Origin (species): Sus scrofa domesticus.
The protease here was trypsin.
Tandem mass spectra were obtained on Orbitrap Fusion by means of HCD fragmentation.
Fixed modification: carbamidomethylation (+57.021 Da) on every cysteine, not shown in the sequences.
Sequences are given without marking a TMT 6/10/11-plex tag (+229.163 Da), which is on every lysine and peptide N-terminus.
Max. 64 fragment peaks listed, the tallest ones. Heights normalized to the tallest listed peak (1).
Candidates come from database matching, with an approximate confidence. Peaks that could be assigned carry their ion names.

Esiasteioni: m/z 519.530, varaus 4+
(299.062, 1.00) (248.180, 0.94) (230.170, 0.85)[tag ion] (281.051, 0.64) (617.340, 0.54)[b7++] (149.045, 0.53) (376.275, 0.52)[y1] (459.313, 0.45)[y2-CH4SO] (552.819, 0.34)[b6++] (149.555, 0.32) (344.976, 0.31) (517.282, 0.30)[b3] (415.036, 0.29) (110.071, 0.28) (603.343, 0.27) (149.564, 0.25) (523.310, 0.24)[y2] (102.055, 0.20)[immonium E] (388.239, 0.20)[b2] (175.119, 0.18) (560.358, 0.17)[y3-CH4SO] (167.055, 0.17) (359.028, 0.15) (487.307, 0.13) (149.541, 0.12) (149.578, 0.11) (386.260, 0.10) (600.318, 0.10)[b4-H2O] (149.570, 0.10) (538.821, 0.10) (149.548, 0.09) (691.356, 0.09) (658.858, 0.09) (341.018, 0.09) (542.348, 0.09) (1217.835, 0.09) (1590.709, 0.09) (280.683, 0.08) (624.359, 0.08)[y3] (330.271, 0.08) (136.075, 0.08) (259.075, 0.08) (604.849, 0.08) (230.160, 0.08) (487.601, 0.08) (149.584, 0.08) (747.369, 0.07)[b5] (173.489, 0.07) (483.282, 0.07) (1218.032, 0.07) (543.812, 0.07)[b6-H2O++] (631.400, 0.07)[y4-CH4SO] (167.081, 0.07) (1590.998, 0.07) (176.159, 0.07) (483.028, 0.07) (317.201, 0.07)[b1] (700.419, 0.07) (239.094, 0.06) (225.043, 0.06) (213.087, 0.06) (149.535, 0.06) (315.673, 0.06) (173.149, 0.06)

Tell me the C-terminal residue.
Lysine (K).

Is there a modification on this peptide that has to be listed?
Yes. Mods: oxidation on M8 and oxidation on M11.

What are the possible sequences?
SAETEKEM(ox)ATM(ox)K
Assignment confidence: 0.99

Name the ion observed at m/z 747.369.
The ion observed at m/z 747.369 is b5. It represents the first 5 residues (SAETE), charge 1+.

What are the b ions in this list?
b1, b2, b3, b5, b6 and b7.

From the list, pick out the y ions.
y1, y2 and y3.